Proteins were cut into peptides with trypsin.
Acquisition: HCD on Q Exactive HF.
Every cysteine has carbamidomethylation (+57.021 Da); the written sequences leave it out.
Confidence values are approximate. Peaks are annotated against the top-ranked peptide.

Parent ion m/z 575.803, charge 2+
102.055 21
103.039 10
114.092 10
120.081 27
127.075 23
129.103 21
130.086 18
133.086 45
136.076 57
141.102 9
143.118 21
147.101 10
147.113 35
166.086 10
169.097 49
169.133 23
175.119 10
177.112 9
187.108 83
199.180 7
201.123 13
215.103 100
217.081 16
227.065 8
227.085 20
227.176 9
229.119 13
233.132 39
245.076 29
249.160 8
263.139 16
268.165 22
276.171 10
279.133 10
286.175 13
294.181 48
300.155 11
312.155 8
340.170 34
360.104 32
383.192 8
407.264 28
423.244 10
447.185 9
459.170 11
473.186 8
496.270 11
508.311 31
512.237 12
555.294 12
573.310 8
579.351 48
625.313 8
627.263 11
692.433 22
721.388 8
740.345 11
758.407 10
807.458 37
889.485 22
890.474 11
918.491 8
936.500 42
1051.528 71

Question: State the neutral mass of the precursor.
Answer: In daltons, 1149.591, from (m/z − 1.00728) × 2.

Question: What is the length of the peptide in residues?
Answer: 10 residues.

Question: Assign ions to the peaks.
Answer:
m/z 147.113: y1 +K
m/z 294.181: y2 +F
m/z 407.264: y3 +L
m/z 508.311: y4 +T
m/z 579.351: y5 +A
m/z 692.433: y6 +I
m/z 807.458: y7 +D
m/z 936.500: y8 +E
m/z 1051.528: y9 +D
m/z 215.103: b2 +VD
m/z 459.170: b4 +ED
m/z 129.103: y1-18
m/z 130.086: y1-17
m/z 276.171: y2-18
m/z 918.491: y8-18
m/z 187.108: a2
m/z 201.123: DI-28 internal
m/z 217.081: DE-28 internal
m/z 227.065: DE-18 internal
m/z 229.119: DI internal
m/z 245.076: DE internal
m/z 268.165: IAT-18 internal
m/z 286.175: IAT internal
m/z 300.155: DIA internal
m/z 360.104: DED internal
m/z 473.186: DEDI internal
m/z 102.055: immonium E
m/z 120.081: immonium F

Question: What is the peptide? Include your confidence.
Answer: VDEDIATLFK (prob. 0.99)

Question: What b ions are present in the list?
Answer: b2 and b4.

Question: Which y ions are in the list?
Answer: y1, y2, y3, y4, y5, y6, y7, y8 and y9.

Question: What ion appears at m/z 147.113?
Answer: Ion: y1. m/z: 147.113. Corresponds to the last residue (K), charge 1+.